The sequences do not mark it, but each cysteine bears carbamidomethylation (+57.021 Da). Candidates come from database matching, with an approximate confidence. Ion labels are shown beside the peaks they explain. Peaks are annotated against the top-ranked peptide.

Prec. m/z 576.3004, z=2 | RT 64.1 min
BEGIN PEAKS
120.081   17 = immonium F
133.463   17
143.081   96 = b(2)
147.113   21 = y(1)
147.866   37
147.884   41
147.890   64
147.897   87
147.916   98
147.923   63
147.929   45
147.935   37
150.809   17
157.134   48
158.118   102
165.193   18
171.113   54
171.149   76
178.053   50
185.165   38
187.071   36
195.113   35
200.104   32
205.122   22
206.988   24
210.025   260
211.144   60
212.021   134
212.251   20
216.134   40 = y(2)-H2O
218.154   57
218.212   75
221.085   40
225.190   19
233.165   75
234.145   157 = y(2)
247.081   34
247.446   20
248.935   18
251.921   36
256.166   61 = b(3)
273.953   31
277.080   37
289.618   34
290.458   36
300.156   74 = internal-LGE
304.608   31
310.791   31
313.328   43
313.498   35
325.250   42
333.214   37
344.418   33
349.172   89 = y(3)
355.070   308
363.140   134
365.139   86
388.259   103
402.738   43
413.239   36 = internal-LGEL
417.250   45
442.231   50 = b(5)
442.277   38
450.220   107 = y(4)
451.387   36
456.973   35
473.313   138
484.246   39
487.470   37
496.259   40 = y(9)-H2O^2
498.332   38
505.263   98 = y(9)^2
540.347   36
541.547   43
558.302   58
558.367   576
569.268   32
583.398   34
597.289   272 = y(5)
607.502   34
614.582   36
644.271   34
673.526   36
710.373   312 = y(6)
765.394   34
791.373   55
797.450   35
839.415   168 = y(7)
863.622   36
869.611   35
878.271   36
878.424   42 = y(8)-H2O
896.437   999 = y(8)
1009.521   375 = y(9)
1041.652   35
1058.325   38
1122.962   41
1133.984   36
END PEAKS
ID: AALGELFTDSK - near certain
Modifications: none | Formula: C51H82N12O18 | Calculated monoisotopic mass: 1150.5870 Da | Backbone bonds with an ion: 9 of 10 | Source protein: Phosphate transport regulator (cbdbA40, A0A916KL85) | Residues: 162-172

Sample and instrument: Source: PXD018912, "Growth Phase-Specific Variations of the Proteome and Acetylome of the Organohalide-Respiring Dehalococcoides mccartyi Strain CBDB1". The sample under study is from Dehalococcoides mccartyi CBDB1. Recorded for this sample: strain: CBDB1; material: cells; medium: carbonate-buffered synthetic medium with acetate, hydrogen and 1,2,3-trichlorobenzene. Digest: trypsin.